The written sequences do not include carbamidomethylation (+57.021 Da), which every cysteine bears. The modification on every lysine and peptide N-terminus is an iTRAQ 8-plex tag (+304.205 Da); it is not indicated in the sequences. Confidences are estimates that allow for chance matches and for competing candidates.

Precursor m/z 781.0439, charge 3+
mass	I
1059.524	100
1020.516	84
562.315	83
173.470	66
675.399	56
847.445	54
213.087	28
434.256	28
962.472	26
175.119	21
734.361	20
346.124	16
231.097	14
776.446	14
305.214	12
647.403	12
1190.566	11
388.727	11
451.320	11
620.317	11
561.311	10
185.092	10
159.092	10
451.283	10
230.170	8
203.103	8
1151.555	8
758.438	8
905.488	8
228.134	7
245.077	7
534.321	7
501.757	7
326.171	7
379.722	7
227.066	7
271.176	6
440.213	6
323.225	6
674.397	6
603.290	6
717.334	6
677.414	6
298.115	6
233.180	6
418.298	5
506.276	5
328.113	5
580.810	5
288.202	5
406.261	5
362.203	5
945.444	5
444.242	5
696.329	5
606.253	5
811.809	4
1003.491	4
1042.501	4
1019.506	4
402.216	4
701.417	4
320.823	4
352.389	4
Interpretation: EQLTEDMMPDINNSMLR
Confidence: 0.99
Modifications: only the fixed ones
Elemental formula: C89[13C]7H161N26[15N]O34S3
Precursor error: +1.4 ppm
Intensity explained: 77%
Backbone bonds with an ion: 15 of 16
Protein match: Actin cytoskeleton-regulatory complex protein SLA1 (SLA1, P32790)
Species: Saccharomyces cerevisiae
Measured neutral mass: 2340.110 Da
Stretches of unproven order: S14-M15
Fragment annotation: 175.12 (y1), 185.09 (int. PD-CO), 203.10 (int. TE-CO), 213.09 (int. PD), 227.07 (int. ED-H2O), 228.13 (int. IN), 231.10 (int. TE), 245.08 (int. ED), 271.18 (y2-NH3), 288.20 (y2), 305.21 (whole tag), 326.17 (int. PDI), 328.11 (int. TED-H2O), 346.12 (int. TED), 402.22 (y3-NH3), 406.26 (a1), 434.26 (b1), 440.21 (int. PDIN), 506.28 (y4), 534.32 (a2), 562.32 (b2), 603.29 (y5-NH3), 620.32 (y5), 647.40 (a3), 675.40 (b3), 717.33 (y6-NH3), 734.36 (y6), 758.44 (b4-H2O), 776.45 (b4), 847.45 (y7), 905.49 (b5), 945.44 (y8-NH3), 962.47 (y8), 1003.49 (b6-NH3), 1020.52 (b6), 1042.50 (y9-NH3), 1059.52 (y9), 1151.56 (b7), 1190.57 (y10)

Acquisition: Taxonomy: Saccharomyces cerevisiae. Digestion protease: trypsin. Fragmentation mode: HCD.